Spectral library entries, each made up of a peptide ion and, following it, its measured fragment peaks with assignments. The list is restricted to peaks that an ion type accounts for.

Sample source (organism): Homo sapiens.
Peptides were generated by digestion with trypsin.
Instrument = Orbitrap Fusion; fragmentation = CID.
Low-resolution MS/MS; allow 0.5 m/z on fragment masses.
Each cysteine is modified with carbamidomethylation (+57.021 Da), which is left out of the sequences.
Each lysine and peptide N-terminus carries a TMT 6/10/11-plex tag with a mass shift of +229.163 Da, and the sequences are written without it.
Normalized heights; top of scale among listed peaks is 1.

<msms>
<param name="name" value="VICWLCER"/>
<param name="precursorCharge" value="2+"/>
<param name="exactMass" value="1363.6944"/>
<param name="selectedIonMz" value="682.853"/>
<m_z>301.19 329.18 442.32 574.40 602.34 673.67 763.39 901.38 902.42 923.42 924.31 1036.46 1037.55</m_z>
<relInt>0.299 0.539 0.475 0.372 0.292 0.916 0.489 0.852 0.228 0.628 0.247 1.000 0.463</relInt>
<assignment>"a1" "b1" "b2" "a3" "b3" "prec-H2O++" "y5" "b5" "b5 M+1" "y6" "y6 M+1" "y7" "y7 M+1"</assignment>
</msms>
Confidence: confident, 99%

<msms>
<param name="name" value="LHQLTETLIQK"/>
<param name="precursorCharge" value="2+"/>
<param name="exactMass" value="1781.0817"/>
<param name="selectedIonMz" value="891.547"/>
<m_z>343.19 376.29 452.29 480.30 487.23 504.32 608.37 617.38 720.52 730.48 822.60 831.64 882.55 951.54 960.66 1052.51 1061.70 1062.81 1156.82 1165.69 1174.75 1278.74 1285.69 1302.78 1406.89 1439.85 1440.76</m_z>
<relInt>0.424 0.521 0.193 0.628 0.218 0.561 0.691 0.610 0.688 0.354 0.203 0.684 1.000 0.348 0.383 0.200 0.967 0.242 0.202 0.431 0.565 0.654 0.195 0.522 0.580 0.563 0.265</relInt>
<assignment>"b1" "y1" "a2" "b2" "y2-NH3" "y2" "b3" "y3" "y10++" "y4" "b5" "y5" "prec-H2O++" "b6" "y6" "b7" "y7" "y7 M+1" "y8-H2O" "b8" "y8" "b9" "y9-NH3" "y9" "b10" "y10" "y10 M+1"</assignment>
</msms>
Confidence: confident, 99%